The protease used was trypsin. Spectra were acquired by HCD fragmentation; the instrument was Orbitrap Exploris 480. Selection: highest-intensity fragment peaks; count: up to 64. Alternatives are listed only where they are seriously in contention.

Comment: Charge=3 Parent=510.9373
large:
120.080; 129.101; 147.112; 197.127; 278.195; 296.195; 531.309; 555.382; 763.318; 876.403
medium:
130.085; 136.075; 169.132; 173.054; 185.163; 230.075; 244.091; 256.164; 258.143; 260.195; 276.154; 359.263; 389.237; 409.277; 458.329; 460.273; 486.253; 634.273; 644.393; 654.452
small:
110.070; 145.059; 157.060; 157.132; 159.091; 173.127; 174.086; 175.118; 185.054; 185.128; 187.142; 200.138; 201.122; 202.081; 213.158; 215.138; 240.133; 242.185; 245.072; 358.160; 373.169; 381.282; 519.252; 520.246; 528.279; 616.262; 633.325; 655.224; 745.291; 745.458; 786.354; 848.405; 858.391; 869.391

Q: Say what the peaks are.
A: 147.112 -> y1+ | 276.154 -> y2+ | 389.237 -> y3+ | 460.273 -> y4+ | 531.309 -> y5+ | 644.393 -> y6+ | 230.075 -> b2+ | 528.279 -> b5+ | 786.354 -> b7+ | 129.101 -> y1-H2O+ | 130.085 -> y1-NH3+ | 258.143 -> y2-H2O+ | 869.391 -> b8-H2O+ | 202.081 -> a2+ | 256.164 -> int(LAA) | 358.160 -> int(VEE) | 486.253 -> int(KVEE)

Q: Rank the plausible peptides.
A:
1) DNAKVEETLAALEK (almost certain)
Probably co-isolated: DGAFKDEIVPVVIK, charge 3, m/z 510.62; its peaks: 173.054 -> b2+ | 244.091 -> b3+ | 260.195 -> y2+ | 359.263 -> y3+ | 458.329 -> y4+ | 519.252 -> b5+ | 555.382 -> y5+ | 654.452 -> y6+ | 763.318 -> b7+ | 876.403 -> b8+